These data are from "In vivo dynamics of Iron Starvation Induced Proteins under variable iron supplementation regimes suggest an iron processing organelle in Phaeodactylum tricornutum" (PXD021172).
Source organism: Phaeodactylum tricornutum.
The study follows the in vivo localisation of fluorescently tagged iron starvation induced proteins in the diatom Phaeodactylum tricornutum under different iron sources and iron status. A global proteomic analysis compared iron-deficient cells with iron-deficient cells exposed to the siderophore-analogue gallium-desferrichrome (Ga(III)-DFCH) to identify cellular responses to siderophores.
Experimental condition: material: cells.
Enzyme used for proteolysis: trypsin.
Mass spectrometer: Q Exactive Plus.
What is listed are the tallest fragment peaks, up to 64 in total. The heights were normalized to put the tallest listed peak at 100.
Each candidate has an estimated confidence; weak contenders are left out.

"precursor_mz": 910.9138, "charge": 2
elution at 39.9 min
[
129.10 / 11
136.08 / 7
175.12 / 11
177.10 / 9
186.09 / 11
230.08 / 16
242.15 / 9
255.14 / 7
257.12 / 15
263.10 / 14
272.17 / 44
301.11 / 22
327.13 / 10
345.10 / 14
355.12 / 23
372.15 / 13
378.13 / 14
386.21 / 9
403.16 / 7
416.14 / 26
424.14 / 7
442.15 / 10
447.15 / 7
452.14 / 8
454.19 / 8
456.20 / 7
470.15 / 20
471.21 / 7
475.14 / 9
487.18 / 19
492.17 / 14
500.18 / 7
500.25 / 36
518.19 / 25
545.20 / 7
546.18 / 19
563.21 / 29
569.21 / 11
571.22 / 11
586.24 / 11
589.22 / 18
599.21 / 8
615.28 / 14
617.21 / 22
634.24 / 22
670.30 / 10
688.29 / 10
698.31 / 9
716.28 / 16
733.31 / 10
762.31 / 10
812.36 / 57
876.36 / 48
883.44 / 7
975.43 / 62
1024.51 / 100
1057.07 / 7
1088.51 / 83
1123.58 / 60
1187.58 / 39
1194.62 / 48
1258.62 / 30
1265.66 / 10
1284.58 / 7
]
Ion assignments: 175.12 -> y1 +R | 272.17 -> y2 +P | 386.21 -> y3 +N | 500.25 -> y4 +N | 615.28 -> y5 +D | 762.31 -> y6 +M(+15.99) | 876.36 -> y7 +N | 975.43 -> y8 +V | 1088.51 -> y9 +I | 1187.58 -> y10 +V | 1258.62 -> y11 +A | 263.10 -> b2 +FD | 378.13 -> b3 +D | 492.17 -> b4 +N | 563.21 -> b5 +A | 634.24 -> b6 +A | 733.31 -> b7 +V | 255.14 -> y2-NH3 | 698.31 -> y6-CH4SO | 812.36 -> y7-CH4SO | 1024.51 -> y9-CH4SO | 1123.58 -> y10-CH4SO | 1194.62 -> y11-CH4SO | 1265.66 -> y12-CH4SO | 475.14 -> b4-NH3 | 545.20 -> b5-H2O | 546.18 -> b5-NH3 | 617.21 -> b6-NH3 | 716.28 -> b7-NH3 | 186.09 -> internal NA | 230.08 -> internal DN | 242.15 -> internal AAV | 257.12 -> internal NAA | 301.11 -> internal DNA | 345.10 -> internal DDN | 372.15 -> internal DNAA | 416.14 -> internal DDNA
Sequence: FDDNAAVIVNM(+15.99)DNNPR - 0.99
Modified residues: oxidation on M11
Chemical formula: C75H117N23O28S
Precursor mass error: -1.6 ppm
Matched intensity: 77%
Bonds covered: 14 of 15
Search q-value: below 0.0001
From protein: Large ribosomal subunit protein uL14c (rpl14, A0T0I9)
Organism: Phaeodactylum tricornutum
Observed mass: 1819.813 Da
Residues the ladder does not order: F1-D2